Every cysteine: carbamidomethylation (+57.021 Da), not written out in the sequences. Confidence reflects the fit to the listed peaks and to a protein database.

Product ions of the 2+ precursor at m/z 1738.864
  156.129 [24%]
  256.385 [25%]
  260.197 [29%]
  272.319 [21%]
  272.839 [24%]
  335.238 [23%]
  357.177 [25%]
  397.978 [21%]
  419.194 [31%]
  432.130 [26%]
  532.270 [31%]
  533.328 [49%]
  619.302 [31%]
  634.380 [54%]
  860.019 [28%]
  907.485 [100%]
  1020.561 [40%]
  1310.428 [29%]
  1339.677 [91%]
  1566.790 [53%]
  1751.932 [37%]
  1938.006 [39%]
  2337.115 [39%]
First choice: GFVDLSDSTQVNNYWALNLTSMLCLTSSVLK - probable
Chemical formula: C153H242N38O50S2
Share of listed intensity explained: 59%
Backbone bonds with an ion: 10 of 30
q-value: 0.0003
Protein match: Sepiapterin reductase (SPR, P35270)
Position in protein: 110-140
Organism: Homo sapiens
Neutral mass: 3475.713 Da
Peak identities: 260.197 [y2], 533.328 [y5], 634.380 [y6], 907.485 [y8], 1020.561 [y9], 1339.677 [y12], 1566.790 [y14], 419.194 [b4], 532.270 [b5], 619.302 [b6]

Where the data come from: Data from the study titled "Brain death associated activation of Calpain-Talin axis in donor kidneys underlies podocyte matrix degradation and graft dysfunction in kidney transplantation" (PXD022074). organism=Homo sapiens. Sample conditions: run type: fraction series; material: kidney cortex biopsy, pooled; fraction: gel slice 18. The protease used was trypsin. Instrument | Q Exactive HF.